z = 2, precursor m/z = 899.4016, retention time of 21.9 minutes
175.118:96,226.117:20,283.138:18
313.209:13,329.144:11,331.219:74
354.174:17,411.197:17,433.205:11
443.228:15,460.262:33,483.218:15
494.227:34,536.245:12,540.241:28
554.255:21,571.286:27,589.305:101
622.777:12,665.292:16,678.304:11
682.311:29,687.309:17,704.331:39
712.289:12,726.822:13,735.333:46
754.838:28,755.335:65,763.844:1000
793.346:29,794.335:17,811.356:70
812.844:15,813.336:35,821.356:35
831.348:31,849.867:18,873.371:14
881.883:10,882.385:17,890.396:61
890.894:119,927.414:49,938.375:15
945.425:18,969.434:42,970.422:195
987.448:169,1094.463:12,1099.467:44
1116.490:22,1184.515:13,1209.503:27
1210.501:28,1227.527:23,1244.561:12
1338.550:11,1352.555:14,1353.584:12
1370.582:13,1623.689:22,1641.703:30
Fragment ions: 175.118 y(1), 331.219 y(2), 460.262 y(3), 589.305 y(4), 704.331 y(5), 890.396 y(7), 987.448 y(8), 494.227 y(8)++, 1116.490 y(9), 622.777 y(10)++, 735.333 y(12)++, 763.844 y(13)++, 1641.703 y(14), 821.356 y(14)++, 849.867 y(15)++, 329.144 b(4), 554.255 b(6), 682.311 b(7), 811.356 b(8), 1094.463 b(11), 1209.503 b(12), 1338.550 b(13), 1623.689 b(15), 313.209 y(2)-H2O, 687.309 y(5)-NH3, 873.371 y(7)-NH3, 969.434 y(8)-H2O, 970.422 y(8)-NH3, 1099.467 y(9)-NH3, 1227.527 y(10)-NH3, 726.822 y(12)-NH3++, 754.838 y(13)-H2O++, 755.335 y(13)-NH3++, 812.844 y(14)-NH3++, 536.245 b(6)-H2O, 665.292 b(7)-NH3, 793.346 b(8)-H2O, 794.335 b(8)-NH3, 890.894 parent-NH3++, 226.117 internal PQ, 283.138 internal GPQ, 354.174 internal PQQ, 411.197 internal GPQQ, 483.218 internal PQQE, 1210.501 b(12) 13C
Peptide call: VGDGPQQEPGEDEERR
Probability: 99%
Alternative assignments: none found
Calculated mass: 1796.7925 Da
Mass error: -2.2 ppm
Backbone bonds with an ion: 13 of 15
Observed mass: 1796.789 Da
Order taken from the database: P5-Q6, G10-E11

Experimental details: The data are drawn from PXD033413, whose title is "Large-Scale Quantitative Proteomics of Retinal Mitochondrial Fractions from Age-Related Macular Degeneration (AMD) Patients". Material from Homo sapiens was analysed. Conditions of this sample: material: retinal pigment epithelium, organelle-enriched fraction; clinical group: early AMD (Minnesota Grading System stage 2). Proteins were subjected to digestion with trypsin. Spectrometer: Orbitrap Fusion Lumos.